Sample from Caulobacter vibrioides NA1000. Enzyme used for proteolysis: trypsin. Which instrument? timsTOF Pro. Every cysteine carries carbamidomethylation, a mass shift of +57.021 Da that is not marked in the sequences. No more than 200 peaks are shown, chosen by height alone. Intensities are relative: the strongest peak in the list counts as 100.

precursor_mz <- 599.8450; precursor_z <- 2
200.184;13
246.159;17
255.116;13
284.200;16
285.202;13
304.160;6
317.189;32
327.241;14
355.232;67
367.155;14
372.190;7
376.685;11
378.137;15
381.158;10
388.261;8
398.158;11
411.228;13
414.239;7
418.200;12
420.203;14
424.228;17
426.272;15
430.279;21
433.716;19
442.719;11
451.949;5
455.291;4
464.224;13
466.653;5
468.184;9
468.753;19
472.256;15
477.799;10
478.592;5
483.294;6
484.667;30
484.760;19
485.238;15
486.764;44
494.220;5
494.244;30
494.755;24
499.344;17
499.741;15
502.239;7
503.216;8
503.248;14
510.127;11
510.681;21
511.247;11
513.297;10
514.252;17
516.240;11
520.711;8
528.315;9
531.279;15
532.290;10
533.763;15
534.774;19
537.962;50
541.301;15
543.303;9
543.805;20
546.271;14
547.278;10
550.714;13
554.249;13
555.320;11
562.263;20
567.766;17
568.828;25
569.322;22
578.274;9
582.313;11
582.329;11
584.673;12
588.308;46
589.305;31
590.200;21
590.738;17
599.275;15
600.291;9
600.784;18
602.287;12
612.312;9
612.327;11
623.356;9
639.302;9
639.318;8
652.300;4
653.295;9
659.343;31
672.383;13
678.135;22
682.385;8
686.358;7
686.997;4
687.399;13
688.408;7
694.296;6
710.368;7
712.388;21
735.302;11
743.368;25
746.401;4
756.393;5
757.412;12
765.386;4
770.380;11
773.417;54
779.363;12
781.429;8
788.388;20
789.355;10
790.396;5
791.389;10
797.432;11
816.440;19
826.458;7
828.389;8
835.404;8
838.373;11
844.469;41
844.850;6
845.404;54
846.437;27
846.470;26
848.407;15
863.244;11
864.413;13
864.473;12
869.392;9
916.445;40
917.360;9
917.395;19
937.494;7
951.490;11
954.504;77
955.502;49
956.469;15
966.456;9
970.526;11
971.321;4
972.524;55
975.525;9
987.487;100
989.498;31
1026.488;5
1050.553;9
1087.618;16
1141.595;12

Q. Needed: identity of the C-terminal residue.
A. R, that is, arginine.

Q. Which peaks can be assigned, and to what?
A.
m/z 246.159: y2 +AR
m/z 317.189: y3 +A
m/z 430.279: y4 +I
m/z 672.383: y6 +NQ
m/z 773.417: y7 +T
m/z 844.469: y8 +A
m/z 972.524: y9 +Q
m/z 486.764: y9²⁺
m/z 543.303: y10²⁺ +I
m/z 355.232: b3 +IIQ
m/z 426.272: b4 +A
m/z 541.301: y5-NH3
m/z 756.393: y7-NH3
m/z 826.458: y8-H2O
m/z 954.504: y9-H2O
m/z 623.356: b6-H2O
m/z 327.241: a3
m/z 955.502: y9-H2O isotope

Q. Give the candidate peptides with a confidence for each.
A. IIQATNQIAAR
Estimated confidence: near certain

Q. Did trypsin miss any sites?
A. There are none.